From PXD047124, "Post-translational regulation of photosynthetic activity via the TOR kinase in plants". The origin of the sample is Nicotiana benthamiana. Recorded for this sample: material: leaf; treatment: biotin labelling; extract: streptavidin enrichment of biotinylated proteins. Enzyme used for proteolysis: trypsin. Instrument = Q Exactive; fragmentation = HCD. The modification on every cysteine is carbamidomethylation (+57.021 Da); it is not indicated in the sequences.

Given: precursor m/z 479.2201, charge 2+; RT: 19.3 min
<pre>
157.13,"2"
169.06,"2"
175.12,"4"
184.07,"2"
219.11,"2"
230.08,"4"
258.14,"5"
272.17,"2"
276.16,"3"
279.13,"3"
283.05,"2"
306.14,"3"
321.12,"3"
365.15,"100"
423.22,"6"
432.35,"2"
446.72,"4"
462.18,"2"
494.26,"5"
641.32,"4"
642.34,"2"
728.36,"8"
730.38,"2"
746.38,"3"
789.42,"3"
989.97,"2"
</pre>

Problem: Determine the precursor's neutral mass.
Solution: 956.426 Da. Working: subtract the proton mass 1.00728 from the m/z, then multiply by 2.

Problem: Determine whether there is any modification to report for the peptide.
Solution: No, none.

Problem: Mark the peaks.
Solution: 276.16 is y2 +EK, 423.22 is y3 +F, 494.26 is y4 +A, 641.32 is y5 +F, 728.36 is y6 +S, 230.08 is b2 +ND, 258.14 is y2-H2O

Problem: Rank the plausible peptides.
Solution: NDSFAFEK
ID confidence: almost certain, 99%